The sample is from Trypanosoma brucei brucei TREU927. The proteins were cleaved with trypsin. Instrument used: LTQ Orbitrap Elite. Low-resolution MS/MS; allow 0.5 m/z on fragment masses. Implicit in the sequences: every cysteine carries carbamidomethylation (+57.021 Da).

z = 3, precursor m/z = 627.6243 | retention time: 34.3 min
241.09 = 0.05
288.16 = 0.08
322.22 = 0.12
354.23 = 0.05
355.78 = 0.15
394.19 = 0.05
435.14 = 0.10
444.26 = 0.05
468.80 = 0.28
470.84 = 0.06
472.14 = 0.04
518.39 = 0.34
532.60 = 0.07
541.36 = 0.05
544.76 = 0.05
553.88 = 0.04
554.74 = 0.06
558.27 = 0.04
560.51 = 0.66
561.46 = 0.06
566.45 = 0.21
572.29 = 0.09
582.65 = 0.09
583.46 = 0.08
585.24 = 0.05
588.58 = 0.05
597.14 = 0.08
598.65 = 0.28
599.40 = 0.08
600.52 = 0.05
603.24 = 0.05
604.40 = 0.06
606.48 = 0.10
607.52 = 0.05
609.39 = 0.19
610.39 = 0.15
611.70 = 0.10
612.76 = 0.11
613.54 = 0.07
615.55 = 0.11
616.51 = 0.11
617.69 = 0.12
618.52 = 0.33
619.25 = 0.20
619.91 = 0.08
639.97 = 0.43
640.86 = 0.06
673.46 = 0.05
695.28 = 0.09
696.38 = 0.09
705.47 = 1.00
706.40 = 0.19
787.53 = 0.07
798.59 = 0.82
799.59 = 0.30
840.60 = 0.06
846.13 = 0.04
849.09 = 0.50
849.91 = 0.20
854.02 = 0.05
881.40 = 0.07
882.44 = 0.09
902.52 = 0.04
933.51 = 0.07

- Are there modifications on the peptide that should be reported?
  No modification to report.

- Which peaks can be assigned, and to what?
  609.39  y4
355.78  y5^2
468.80  y7^2
518.39  y8^2
582.65  y9^2
639.97  y10^2
705.47  y11^2
798.59  y12^2
849.09  y13^2
566.45  y13^3
472.14  b4
603.24  b5
854.02  b14^2
435.14  y3-H2O
696.38  y11-H2O^2
585.24  b5-H2O

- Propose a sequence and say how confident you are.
  SPTWMNEVPETRYDR - 99%

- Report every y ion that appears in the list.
  y4, y5, y7, y8, y9, y10, y11, y12 and y13.